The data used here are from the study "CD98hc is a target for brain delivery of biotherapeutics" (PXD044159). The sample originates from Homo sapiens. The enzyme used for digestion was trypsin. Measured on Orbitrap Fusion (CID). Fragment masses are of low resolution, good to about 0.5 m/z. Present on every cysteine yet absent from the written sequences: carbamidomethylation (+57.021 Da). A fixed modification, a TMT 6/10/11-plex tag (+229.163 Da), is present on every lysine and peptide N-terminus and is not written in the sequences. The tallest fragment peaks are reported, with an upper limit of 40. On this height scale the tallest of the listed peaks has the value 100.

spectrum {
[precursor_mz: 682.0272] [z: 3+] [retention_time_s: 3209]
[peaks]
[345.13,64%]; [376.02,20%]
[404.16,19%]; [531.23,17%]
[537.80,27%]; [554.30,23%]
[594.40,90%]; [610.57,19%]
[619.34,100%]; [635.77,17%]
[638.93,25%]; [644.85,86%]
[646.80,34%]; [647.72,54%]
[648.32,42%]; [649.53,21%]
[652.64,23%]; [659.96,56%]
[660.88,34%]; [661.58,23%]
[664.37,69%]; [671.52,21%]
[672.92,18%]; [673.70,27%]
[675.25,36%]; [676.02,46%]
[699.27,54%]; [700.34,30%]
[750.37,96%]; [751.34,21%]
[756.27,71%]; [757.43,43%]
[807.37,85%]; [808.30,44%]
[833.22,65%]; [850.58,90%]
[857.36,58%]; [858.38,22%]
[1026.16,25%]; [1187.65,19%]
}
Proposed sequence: GPP[+15.9949]GPVGPP[+15.9949]GLTGPAGEP[+15.9949]GR
How sure: long shot
Other contenders: none
Labelled peaks: 345.13 -> y3 | 404.16 -> b7^2+ | 531.23 -> y5 | 537.80 -> b10^2+ | 554.30 -> b4 | 594.40 -> b11^2+ | 619.34 -> y13^2+ | 635.77 -> b12-18^2+ | 638.93 -> y14-18^2+ | 644.85 -> b12^2+ | 647.72 -> y14^2+ | 664.37 -> b13-18^2+ | 673.70 -> b13^2+ | 676.02 -> precursor-18^3+ | 699.27 -> y7 | 700.34 -> y7 M+1 | 750.37 -> b6 | 751.34 -> b6 M+1 | 756.27 -> y8 | 807.37 -> b7 | 808.30 -> b7 M+1 | 850.58 -> b17^2+ | 857.36 -> y9 | 858.38 -> y9 M+1 | 1187.65 -> b11